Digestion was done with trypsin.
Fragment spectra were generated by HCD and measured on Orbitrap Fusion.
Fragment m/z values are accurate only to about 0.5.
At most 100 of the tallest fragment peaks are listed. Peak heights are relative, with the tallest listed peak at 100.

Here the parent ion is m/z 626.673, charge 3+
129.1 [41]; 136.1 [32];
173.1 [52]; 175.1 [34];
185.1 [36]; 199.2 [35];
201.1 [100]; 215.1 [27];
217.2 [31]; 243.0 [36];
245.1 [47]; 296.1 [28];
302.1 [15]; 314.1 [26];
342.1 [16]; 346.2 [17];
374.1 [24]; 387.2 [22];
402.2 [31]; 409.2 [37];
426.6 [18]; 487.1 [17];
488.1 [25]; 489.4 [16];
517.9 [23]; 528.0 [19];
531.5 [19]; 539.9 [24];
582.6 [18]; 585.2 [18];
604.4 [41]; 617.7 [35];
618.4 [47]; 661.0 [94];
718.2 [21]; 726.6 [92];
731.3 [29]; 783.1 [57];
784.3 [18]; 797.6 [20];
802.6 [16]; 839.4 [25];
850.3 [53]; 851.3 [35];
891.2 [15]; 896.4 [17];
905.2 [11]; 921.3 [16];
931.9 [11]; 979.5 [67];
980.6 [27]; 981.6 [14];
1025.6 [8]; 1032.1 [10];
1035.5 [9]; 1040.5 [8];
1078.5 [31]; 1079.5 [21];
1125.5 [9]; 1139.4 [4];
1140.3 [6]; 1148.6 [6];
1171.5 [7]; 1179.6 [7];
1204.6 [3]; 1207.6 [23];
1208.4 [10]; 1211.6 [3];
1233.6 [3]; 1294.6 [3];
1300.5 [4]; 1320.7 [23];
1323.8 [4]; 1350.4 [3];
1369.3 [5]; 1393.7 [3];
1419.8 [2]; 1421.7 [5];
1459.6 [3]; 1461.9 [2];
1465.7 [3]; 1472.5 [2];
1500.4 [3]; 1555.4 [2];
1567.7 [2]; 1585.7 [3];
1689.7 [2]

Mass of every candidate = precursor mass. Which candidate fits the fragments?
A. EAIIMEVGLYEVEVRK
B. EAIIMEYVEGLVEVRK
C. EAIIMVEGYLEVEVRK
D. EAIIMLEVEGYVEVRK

D, which is EAIIMLEVEGYVEVRK.

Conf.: 99%
Peaks accounted for:
129.1,y1-H2O
136.1,imm(Y)
173.1,a2
201.1,b2
296.1,b3-H2O
314.1,b3
402.2,y3
409.2,b4-H2O
539.9,y9^2
604.4,y10^2
661.0,y11^2
726.6,y12^2
783.1,y13^2
839.4,y14^2
850.3,y7
851.3,y7 isotope
979.5,y8
980.6,y8 isotope
1078.5,y9
1079.5,y9 isotope
1207.6,y10
1208.4,y10 isotope
1320.7,y11